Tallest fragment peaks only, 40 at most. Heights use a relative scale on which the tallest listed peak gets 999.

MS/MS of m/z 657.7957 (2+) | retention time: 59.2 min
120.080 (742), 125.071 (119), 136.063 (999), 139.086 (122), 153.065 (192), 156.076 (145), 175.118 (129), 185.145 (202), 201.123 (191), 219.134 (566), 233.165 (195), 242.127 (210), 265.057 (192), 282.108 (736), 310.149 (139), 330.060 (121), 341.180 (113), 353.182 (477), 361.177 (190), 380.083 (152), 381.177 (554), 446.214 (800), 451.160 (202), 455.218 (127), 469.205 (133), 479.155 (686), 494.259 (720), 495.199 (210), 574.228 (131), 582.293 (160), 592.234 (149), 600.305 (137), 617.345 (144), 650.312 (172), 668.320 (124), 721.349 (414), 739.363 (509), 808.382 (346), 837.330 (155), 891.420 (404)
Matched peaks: 219.134 (y_2 +LS); 265.057 (b_2 +S[+79.9663]P); 380.083 (b_3 +D); 479.155 (b_4 +V); 592.234 (b_5 +I); 837.330 (b_8 +SSA); 201.123 (y_2-H2O); 282.108 (b_3-H3PO4); 381.177 (b_4-H3PO4); 494.259 (b_5-H3PO4); 574.228 (b_5-H2O); 668.320 (b_7-H3PO4); 739.363 (b_8-H3PO4); 451.160 (a_4)
What it could be:
1. S[+79.9663]PDVISSASTALS [99%]
Modified residues: phosphorylation on S1; Mass error: +1.3 ppm; Cleavages seen: 6 of 12; Protein match: Enhancer of mRNA-decapping protein 4 (EDC4, Q6P2E9); Taxon: Homo sapiens; Termini: one end was not made by the enzyme

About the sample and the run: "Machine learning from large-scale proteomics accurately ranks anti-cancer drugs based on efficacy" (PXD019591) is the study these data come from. Sample organism: Homo sapiens. Digestion of the proteins employed trypsin. MS used: Q Exactive Plus.